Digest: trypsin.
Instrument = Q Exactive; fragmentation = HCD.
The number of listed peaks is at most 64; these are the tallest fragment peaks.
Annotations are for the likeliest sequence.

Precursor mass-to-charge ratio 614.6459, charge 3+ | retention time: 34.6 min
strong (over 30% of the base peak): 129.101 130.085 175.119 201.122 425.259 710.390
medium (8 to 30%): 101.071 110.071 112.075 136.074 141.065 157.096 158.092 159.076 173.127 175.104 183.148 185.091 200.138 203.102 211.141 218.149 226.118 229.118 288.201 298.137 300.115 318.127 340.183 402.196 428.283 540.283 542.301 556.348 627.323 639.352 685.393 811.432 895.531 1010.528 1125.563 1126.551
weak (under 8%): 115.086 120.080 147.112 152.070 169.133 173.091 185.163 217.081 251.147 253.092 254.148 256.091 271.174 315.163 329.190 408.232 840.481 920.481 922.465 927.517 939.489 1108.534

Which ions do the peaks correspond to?
101.071	immonium Q
110.071	immonium H
158.092	y1-NH3
175.104	a2
175.119	y1
185.091	b2-H2O
203.102	b2
271.174	y2-NH3
288.201	y2
300.115	b3-H2O
315.163	internal AKD
318.127	b3
402.196	internal SAKD
408.232	y3-NH3
425.259	y3
540.283	y4
627.323	y11^2
639.352	y5
710.390	y6
811.432	y7
922.465	y8-NH3
939.489	y8
1010.528	y9
1108.534	y10-NH3
1125.563	y10

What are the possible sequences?
#1 TTDLSAKDAQTAVDHLR, probability 99%